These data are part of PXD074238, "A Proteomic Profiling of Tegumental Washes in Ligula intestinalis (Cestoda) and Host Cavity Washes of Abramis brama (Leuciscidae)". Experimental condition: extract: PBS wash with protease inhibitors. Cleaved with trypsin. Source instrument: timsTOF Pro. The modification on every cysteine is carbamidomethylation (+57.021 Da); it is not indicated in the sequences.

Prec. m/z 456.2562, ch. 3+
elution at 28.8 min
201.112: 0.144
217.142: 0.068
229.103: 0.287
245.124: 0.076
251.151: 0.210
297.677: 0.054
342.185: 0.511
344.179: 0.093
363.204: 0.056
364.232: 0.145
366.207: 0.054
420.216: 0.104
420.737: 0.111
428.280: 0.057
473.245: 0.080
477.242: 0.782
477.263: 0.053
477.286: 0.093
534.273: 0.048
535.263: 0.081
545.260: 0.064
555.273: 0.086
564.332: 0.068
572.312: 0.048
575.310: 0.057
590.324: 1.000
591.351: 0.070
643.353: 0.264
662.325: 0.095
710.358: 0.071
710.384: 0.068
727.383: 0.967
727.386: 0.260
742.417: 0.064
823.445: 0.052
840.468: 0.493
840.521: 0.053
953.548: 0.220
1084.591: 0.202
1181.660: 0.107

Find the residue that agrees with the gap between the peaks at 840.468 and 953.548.
The residue matching the gap of 113.080 is leucine or isoleucine (L/I), residue mass 113.084.

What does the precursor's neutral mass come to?
Using (m/z − 1.00728) × 3, the mass is 1365.747 Da.

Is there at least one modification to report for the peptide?
None.

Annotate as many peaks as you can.
245.12 y(2)-NH3
251.15 int(IH)
342.19 int(PMI)
363.20 y(3)
364.23 int(IIH)
420.22 y(4)
420.74 y(8)^2+
477.24 y(5)
477.29 y(9)^2+
572.31 y(6)-H2O
590.32 y(6)
710.36 y(7)-NH3
727.38 y(7)
823.45 y(8)-NH3
840.47 y(8)
953.55 y(9)
1084.59 y(10)
1181.66 y(11)

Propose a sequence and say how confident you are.
1) GKPMIIHLGGTSR, firm

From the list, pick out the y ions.
y3, y4, y5, y6, y7, y8, y9, y10 and y11.

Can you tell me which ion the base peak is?
m/z 590.324 is assigned as y(6), that is, the last 6 residues (LGGTSR), charge 1+.

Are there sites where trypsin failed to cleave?
The peptide contains none.

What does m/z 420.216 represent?
m/z 420.216 is identified as y(4), representing the last 4 residues (GTSR), charge 1+.